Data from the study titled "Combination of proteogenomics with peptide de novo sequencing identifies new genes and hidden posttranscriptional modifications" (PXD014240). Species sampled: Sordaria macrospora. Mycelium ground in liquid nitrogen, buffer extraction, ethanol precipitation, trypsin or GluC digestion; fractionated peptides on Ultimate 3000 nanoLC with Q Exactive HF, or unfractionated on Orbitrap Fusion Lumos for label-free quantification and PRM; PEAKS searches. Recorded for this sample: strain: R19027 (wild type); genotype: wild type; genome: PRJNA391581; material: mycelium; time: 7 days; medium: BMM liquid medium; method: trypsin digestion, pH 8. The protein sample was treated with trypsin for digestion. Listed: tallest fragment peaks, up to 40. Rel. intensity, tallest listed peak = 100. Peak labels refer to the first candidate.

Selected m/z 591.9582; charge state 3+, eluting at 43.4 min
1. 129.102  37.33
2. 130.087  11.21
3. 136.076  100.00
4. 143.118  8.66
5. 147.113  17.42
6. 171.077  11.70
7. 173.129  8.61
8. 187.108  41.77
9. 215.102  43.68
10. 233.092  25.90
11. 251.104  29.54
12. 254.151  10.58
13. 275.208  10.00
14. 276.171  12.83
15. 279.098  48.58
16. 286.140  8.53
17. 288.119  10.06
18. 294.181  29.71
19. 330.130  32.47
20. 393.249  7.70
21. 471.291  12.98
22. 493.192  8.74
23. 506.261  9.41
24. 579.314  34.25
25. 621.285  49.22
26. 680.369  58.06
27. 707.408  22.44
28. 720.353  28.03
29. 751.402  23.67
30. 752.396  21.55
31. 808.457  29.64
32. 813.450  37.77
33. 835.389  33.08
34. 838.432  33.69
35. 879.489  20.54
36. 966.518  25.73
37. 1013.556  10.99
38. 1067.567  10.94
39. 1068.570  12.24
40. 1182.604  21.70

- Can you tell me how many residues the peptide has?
  16 residues long.

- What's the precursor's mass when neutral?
  It is 1772.853 Da, since (m/z − 1.00728) × 3 gives that value.

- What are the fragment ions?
  147.11 is y1, 294.18 is y2, 393.25 is y3, 579.31 is y5, 680.37 is y6, 751.40 is y7, 838.43 is y8, 506.26 is b4, 621.29 is b5, 720.35 is b6, 835.39 is b7, 129.10 is y1-H2O, 130.09 is y1-NH3, 276.17 is y2-H2O, 187.11 is DV-CO internal, 215.10 is DV internal, 251.10 is YD-CO internal, 279.10 is YD internal, 286.14 is GEV internal, 288.12 is TGE internal, 330.13 is DVD internal, 493.19 is YDVD internal, 136.08 is immonium Y

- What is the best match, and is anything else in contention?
  KYDVDVDTSATGEVFK
Assignment confidence: 0.99

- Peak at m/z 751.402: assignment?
  That's y7 at m/z 751.402, in other words the last 7 residues (ATGEVFK), charge 1+.